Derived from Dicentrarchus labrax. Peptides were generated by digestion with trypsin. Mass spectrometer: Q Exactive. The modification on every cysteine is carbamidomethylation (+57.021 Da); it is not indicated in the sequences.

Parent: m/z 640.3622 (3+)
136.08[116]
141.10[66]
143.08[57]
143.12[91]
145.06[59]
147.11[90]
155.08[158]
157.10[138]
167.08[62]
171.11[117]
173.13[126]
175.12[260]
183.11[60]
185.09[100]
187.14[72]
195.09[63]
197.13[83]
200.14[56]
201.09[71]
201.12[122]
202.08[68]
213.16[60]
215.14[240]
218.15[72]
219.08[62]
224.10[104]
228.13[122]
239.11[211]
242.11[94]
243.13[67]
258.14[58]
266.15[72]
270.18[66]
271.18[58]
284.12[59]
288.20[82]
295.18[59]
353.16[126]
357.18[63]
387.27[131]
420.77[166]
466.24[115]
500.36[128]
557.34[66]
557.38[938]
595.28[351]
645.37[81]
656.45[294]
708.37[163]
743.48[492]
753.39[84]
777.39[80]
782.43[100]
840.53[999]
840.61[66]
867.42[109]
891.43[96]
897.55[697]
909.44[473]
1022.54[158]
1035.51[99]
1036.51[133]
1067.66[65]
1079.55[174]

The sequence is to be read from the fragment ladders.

The 3+ precursor ion, m/z 640.3622, has neutral mass 1918.065 Da.

Take water plus a proton (19.018) as the start and read the y series from the C-terminus:
y1 175.12: +156.10 = R
y2 288.20: +113.08 = L/I
y3 387.27: +99.07 = V
y4 500.36: +113.09 = L/I
y5 557.38: +57.02 = G
y6 656.45: +99.07 = V
y7 743.48: +87.03 = S
y8 840.53: +97.05 = P
y9 897.55: +57.02 = G
y11 1067.66: +170.11 = a gap that could be A + V, or G + L/I
The whole peptide (MH+) lies 851.41 above the last y ion, matching an unread stretch

b fragments, read from the N-terminus, starting with one proton (1.007):
b2 239.11: +238.10 = a gap that could be H + T
b3 353.16: +114.05 = N
b4 466.24: +113.08 = L/I
b5 595.28: +129.04 = E
b6 708.37: +113.09 = L/I
b 909.44: +201.07 = a gap that could be N + S
b 1022.54: +113.10 = L/I
b 1079.55: +57.01 = G

b 708.37 plus y 1067.66 differs from the neutral mass plus two protons by 144.05 = a gap that could be G + S
b 909.44 plus y 1067.66 differs from the neutral mass plus two protons by 57.02 = G

So far the sequence reads {238.10}NLEL{144.05}GLGPSVGLVLR, with masses in place of the unread parts. I and L are not distinguished.

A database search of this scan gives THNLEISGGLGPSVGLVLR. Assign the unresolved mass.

TH accounts for the 238.10 gap (calc. 238.107).
SG accounts for the 144.05 gap (calc. 144.053).
Total: 1918.064 Da calculated, 1918.065 Da from the precursor.

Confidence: 99%
Marked peaks: 840.53 is y8, 557.38 is y5, 897.55 is y9, 743.48 is y7, 909.44 is b9, 595.28 is b5, 656.45 is y6, 175.12 is y1, 215.14 is internal-LE-CO, 239.11 is b2, 1079.55 is b11, 420.77 is y8²⁺, 708.37 is b6, 1022.54 is b10, 155.08 is internal-GP, 157.10 is internal-VG, 387.27 is y3, 500.36 is y4, 173.13 is internal-IS-CO, 353.16 is b3, 201.12 is internal-IS, 228.13 is internal-NL, 171.11 is internal-GL, 466.24 is b4, 224.10 is internal-GPS-H2O, 185.09 is internal-PS, 891.43 is b9-H2O, 242.11 is internal-GPS, 143.12 is internal-GL-CO, 288.20 is y2, 777.39 is b7-H2O, 202.08 is internal-SGG, 243.13 is internal-LE, 270.18 is internal-VGL, 1067.66 is y11, 357.18 is internal-NLE, 167.08 is internal-PS-H2O, 183.11 is internal-IS-H2O, 213.16 is internal-LV, 145.06 is internal-SG, 271.18 is y2-NH3, 258.14 is internal-ISG, 200.14 is internal-NL-CO